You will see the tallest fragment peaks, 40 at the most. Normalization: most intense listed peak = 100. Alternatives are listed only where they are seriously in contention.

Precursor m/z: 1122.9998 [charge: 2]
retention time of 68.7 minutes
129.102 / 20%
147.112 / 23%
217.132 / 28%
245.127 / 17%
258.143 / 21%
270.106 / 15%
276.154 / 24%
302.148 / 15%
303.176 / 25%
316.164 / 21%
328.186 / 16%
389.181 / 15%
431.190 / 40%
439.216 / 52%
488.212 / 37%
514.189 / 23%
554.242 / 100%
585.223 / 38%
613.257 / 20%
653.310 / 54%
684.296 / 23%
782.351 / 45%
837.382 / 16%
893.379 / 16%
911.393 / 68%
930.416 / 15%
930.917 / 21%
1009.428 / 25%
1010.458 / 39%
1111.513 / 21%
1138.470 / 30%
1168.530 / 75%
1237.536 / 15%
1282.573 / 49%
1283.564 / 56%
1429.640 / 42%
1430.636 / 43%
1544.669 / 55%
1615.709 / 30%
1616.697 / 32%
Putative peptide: VNDGPFADFNGTVEEVDYEK
Assignment confidence: firm, 99%
Mods: none
Bonds covered: 15 of 19
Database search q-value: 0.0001
Order taken from the database: V1-G4, P5-F6
Peak assignments:
- 147.112: y1
- 276.154: y2
- 439.216: y3
- 554.242: y4
- 653.310: y5
- 782.351: y6
- 911.393: y7
- 1010.458: y8
- 1111.513: y9
- 1168.530: y10
- 1282.573: y11
- 1429.640: y12
- 1544.669: y13
- 1615.709: y14
- 930.416: y16++
- 129.102: y1-H2O
- 258.143: y2-H2O
- 893.379: y7-H2O
- 613.257: b6-NH3
- 684.296: b7-NH3
- 217.132: int. PF-CO
- 245.127: int. PF
- 270.106: int. DGP
- 302.148: int. GPF
- 316.164: int. PFA
- 431.190: int. PFAD
- 930.917: y16++ M+1
- 1430.636: y12 M+1

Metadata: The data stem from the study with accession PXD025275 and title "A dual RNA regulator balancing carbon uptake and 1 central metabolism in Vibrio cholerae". Source organism: Vibrio cholerae O1 biovar El Tor str. N16961. The sample: material: cell lysate immunoprecipitate; genotype: wild type with SPA-tagged vcdP over-expression plasmid; treatment: anti-FLAG pull-down; medium: LB; time: mid-log phase. The sample was digested using trypsin. Fragmentation by HCD; spectra measured on Q Exactive Plus.